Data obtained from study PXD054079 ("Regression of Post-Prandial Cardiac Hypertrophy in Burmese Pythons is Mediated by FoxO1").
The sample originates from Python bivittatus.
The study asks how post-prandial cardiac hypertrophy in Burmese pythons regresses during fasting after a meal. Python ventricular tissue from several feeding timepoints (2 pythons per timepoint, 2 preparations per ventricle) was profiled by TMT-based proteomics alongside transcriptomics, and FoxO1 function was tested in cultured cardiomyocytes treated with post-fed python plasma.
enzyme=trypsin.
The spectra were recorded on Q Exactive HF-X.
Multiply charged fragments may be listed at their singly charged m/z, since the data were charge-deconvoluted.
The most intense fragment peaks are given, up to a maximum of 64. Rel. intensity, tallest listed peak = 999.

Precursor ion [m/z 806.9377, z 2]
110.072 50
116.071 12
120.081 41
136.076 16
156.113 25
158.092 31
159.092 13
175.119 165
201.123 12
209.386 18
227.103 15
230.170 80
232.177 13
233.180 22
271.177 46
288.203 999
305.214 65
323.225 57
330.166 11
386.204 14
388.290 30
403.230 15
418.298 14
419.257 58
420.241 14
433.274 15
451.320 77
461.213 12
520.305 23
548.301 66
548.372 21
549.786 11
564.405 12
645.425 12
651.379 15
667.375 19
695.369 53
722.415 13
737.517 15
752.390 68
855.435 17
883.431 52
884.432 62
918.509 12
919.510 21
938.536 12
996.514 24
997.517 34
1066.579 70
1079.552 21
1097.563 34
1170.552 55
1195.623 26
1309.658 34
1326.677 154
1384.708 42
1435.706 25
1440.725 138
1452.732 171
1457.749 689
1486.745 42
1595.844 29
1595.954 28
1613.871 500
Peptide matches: {"[TMTpro]-NEFGMLTLDIR": "99%"}
Mods: a TMTpro tag on the N-terminus | Calculated mass: 1611.8615 Da | Precursor error: -0.4 ppm | Bond coverage: 10 of 10 | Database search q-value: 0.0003 | Source protein: Myomesin-3 (MYOM3, A0A9F2N3M7) | Residues: 188-198 | Neutral mass: 1611.861 Da
Peaks accounted for:
m/z 288.203: y(2)
m/z 175.119: y(1)
m/z 752.390: b(4)
m/z 548.301: b(2)
m/z 305.214: whole tag
m/z 419.257: b(1)
m/z 695.369: b(3)
m/z 883.431: b(5)
m/z 271.177: y(2)-NH3
m/z 120.081: imm. F
m/z 1097.563: b(7)
m/z 158.092: y(1)-NH3
m/z 996.514: b(6)
m/z 520.305: a(2)
m/z 1079.552: b(7)-H2O
m/z 667.375: a(3)
m/z 855.435: a(5)
m/z 403.230: y(3)
m/z 386.204: y(3)-NH3
m/z 918.509: y(8)
m/z 330.166: internal TLD